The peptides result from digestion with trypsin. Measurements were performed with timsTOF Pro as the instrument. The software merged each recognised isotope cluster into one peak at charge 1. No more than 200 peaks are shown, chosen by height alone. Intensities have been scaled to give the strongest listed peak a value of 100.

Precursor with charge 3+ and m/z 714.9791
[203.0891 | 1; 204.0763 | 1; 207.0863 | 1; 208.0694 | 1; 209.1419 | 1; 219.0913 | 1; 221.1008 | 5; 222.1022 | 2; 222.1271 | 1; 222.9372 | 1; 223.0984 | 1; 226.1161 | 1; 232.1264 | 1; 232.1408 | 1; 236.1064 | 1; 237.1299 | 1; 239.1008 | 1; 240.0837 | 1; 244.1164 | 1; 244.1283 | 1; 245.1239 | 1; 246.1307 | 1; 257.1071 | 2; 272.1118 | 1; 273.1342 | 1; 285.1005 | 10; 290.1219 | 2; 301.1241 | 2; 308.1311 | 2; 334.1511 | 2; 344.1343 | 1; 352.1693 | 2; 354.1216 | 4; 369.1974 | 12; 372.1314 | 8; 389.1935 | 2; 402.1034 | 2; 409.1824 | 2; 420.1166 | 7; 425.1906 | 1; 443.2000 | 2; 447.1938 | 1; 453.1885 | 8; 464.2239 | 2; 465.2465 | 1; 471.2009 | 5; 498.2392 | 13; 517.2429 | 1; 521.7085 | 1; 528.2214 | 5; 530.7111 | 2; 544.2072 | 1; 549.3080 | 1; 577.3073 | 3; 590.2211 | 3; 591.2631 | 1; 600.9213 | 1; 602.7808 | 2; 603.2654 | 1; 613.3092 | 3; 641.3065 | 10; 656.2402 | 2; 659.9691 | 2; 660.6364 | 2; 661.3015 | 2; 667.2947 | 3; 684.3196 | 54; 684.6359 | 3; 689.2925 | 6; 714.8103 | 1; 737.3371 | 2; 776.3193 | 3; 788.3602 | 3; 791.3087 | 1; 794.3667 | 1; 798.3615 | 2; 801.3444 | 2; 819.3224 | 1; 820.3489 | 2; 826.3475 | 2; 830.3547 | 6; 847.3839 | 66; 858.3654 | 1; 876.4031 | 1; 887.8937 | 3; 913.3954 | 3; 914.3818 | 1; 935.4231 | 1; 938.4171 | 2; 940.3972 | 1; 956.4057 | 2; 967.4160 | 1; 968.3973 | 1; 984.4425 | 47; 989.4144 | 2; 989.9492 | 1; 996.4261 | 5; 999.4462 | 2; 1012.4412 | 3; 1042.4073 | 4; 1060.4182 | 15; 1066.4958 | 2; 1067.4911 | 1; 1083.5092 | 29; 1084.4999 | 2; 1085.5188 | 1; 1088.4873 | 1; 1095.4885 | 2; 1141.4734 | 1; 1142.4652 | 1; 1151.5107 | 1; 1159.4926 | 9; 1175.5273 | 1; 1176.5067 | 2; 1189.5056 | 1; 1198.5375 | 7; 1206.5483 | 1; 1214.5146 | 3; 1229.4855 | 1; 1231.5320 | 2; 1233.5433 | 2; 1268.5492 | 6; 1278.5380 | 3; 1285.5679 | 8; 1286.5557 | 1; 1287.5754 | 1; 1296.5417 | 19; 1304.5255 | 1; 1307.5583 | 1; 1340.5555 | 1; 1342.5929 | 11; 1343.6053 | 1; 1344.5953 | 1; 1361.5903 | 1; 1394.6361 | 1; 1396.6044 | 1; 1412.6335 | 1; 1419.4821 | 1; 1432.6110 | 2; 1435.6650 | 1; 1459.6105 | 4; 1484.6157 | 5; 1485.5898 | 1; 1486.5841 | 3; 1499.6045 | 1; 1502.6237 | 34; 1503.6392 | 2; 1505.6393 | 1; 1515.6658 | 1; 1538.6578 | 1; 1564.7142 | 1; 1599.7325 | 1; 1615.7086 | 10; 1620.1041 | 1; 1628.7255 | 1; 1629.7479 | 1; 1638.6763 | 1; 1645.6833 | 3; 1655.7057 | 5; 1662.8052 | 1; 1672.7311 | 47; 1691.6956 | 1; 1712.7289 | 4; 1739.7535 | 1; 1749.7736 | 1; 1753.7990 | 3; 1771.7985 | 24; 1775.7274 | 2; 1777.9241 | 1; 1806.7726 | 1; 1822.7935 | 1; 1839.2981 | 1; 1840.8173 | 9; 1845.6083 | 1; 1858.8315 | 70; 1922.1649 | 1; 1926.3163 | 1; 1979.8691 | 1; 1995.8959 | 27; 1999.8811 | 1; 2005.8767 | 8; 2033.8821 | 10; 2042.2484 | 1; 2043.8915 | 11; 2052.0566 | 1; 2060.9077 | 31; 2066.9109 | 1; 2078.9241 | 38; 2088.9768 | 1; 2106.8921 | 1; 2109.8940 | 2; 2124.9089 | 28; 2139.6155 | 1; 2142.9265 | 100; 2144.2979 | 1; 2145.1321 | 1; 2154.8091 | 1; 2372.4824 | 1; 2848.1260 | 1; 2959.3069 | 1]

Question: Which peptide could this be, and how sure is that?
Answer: M[Oxidation]HSVGIC[Carbamidomethyl]GSDVHYWEHGR
How sure: 99%

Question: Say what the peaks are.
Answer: y(2) 232.1408, y(3) 369.1974, y(4) 498.2392, y(5) 684.3196, y(6) 847.3839, y(7) 984.4425, y(8) 1083.5092, y(9) 1198.5375, y(10) 1285.5679, y(11) 1342.5929, y(12) 1502.6237, y(13) 1615.7086, y(14) 1672.7311, y(15) 1771.7985, y(16) 1858.8315, y(17) 1995.8959, b(2) 285.1005, b(3) 372.1314, b(4) 471.2009, b(4)^2 236.1064, b(5) 528.2214, b(6) 641.3065, b(7) 801.3444, b(8) 858.3654, b(10) 1060.4182, b(10)^2 530.7111, b(11) 1159.4926, b(12) 1296.5417, b(13) 1459.6105, b(14) 1645.6833, b(16)^2 956.4057, y(3)-NH3 352.1693, y(5)-NH3 667.2947, y(5)-NH3^2 334.1511, y(6)-NH3 830.3547, y(7)-NH3 967.4160, y(8)-NH3 1066.4958, y(9)-NH3^2 591.2631, y(10)-NH3 1268.5492, y(12)-H2O 1484.6157, y(12)-NH3 1485.5898, y(14)-NH3 1655.7057, y(15)-H2O 1753.7990, y(16)-H2O 1840.8173, b(2)-CH4SO 221.1008, b(3)-H2O 354.1216, b(4)-H2O 453.1885, b(5)-CH4SO 464.2239, b(6)-CH4SO 577.3073, b(7)-CH4SO 737.3371, b(10)-CH4SO 996.4261, b(10)-H2O 1042.4073, b(10)-H2O^2 521.7085, b(11)-CH4SO 1095.4885, b(11)-H2O 1141.4734, b(12)-H2O 1278.5380, a(2) 257.1071, a(3) 344.1343, a(6) 613.3092, prec 2142.9265, int(SVG-H2O) 226.1161, int(SVG) 244.1283, int(C[Carbamidomethyl]GSD) 420.1166, b(2)-CH4SO isotope 222.1022, y(8)-NH3 isotope 1067.4911, y(11) isotope 1343.6053, y(12) isotope 1503.6392

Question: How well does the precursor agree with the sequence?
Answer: Computed m/z 714.9793, giving -0.2 ppm error.

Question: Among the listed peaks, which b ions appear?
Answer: b2, b3, b4, b5, b6, b7, b8, b10, b11, b12, b13, b14 and b16.